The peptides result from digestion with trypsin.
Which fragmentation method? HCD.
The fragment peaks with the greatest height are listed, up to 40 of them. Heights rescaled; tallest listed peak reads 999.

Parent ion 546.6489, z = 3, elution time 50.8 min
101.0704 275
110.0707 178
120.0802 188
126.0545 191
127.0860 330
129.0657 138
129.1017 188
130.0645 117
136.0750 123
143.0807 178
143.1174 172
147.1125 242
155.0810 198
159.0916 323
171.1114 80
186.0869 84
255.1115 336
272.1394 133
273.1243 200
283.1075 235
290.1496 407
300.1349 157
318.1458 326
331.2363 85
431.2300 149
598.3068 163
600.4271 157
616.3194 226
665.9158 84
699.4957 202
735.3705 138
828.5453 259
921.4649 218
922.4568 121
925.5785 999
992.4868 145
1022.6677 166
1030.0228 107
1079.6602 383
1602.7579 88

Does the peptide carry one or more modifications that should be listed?
Yes, report acetylation on the N-terminus.

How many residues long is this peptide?
Number of residues: 14.

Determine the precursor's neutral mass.
1636.925 Da, i.e. (m/z − 1.00728) × 3.

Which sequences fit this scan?
  (+42.01)-QFIQGPPEVIRALK, probability 99%

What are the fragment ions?
101.0704 Imm-Q, 120.0802 Imm-F, 127.0860 internal GP-CO, 129.1017 y1-H2O+, 143.0807 a1+, 147.1125 y1+, 155.0810 internal GP, 186.0869 internal QG, 290.1496 a2+, 300.1349 b2-H2O+, 318.1458 b2+, 331.2363 y3+, 431.2300 b3+, 598.3068 b5-H2O+, 600.4271 y5+, 616.3194 b5+, 699.4957 y6+, 828.5453 y7+, 921.4649 b8-H2O+, 925.5785 y8+, 1079.6602 y10+

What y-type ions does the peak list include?
y1, y3, y5, y6, y7, y8 and y10.